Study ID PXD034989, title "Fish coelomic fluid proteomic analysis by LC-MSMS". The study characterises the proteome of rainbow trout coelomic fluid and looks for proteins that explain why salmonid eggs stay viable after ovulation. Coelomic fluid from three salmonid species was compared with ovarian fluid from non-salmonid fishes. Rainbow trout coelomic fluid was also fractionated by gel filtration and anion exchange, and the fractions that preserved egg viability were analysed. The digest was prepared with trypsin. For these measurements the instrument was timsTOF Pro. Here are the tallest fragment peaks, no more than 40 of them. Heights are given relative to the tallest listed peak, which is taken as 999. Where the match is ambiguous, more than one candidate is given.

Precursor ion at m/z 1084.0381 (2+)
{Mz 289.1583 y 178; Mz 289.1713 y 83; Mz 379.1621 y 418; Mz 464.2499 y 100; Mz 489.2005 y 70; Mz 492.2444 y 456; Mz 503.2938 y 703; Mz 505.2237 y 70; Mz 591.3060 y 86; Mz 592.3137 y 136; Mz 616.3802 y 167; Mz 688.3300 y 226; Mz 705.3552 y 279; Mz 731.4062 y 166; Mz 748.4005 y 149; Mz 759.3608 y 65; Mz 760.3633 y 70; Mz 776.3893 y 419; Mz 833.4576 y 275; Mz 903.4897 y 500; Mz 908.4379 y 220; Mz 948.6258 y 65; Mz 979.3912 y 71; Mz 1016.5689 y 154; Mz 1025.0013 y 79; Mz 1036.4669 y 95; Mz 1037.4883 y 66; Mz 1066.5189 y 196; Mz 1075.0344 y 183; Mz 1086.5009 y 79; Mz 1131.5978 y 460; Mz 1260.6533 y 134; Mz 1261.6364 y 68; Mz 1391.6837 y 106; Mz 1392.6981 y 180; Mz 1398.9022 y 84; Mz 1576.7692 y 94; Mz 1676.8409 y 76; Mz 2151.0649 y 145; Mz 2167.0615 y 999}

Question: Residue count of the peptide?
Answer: 19 residues long.

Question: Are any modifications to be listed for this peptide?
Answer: No, none to report.

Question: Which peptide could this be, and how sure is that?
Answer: TNYIVNAMEDIATDITLNR
Probability correct: 99%

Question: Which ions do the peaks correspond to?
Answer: y(2)+ at 289.1583; b(3)+ at 379.1621; a(4)+ at 464.2499; MEDI internal at 489.2005; b(4)+ at 492.2444; y(4)+ at 503.2938; b(5)+ at 591.3060; y(5)+ at 616.3802; b(6)-NH3+ at 688.3300; b(6)+ at 705.3552; y(6)+ at 731.4062; a(7)+ at 748.4005; b(7)-NH3+ at 759.3608; b(7)+ at 776.3893; y(8)+ at 903.4897; y(9)+ at 1016.5689; y(18)-NH3++ at 1025.0013; b(9)+ at 1036.4669; precursor-H2O++ at 1075.0344; y(10)+ at 1131.5978; y(11)+ at 1260.6533; y(12)+ at 1391.6837; y(14)+ at 1576.7692; precursor+ at 2167.0615